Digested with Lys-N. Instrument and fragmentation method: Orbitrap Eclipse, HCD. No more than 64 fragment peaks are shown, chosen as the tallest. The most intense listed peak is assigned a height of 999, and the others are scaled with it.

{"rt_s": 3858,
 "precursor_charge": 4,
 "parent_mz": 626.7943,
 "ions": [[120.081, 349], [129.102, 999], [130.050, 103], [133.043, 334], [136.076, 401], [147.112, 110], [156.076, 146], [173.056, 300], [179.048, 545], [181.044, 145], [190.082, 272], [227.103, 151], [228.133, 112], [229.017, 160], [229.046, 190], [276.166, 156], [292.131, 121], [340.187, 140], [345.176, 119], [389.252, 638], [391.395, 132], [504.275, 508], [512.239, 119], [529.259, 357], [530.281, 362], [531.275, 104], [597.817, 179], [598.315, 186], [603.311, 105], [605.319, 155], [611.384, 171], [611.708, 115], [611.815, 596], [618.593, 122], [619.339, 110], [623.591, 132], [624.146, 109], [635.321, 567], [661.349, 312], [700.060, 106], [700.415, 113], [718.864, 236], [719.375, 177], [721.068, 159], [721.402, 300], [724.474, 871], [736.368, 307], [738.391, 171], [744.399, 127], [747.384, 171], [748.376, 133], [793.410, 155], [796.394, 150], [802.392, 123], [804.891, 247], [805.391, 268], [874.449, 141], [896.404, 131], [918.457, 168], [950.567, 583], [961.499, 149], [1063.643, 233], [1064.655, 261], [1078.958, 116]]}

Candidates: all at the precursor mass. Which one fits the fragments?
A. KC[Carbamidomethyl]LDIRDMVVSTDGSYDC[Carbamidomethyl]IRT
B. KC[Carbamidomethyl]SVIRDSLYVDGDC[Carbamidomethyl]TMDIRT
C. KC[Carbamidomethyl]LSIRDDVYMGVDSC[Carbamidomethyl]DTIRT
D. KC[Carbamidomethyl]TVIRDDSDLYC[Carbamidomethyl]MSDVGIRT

Option B. b and y ions matched: 2 for A, 12 for B, 3 for C and 2 for D.

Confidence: 99%
Fragment ions:
imm C(cam) 133.043
imm Y 136.076
y2 276.166
y3 389.252
y4 504.275
b9^2 530.281
b10-NH3^2 603.311
b10^2 611.815
y5 635.321
b11^2 661.349
b12^2 718.864
y6 736.368
b13^2 747.384
b14^2 804.891
b14^2 iso1 805.391
y7 896.404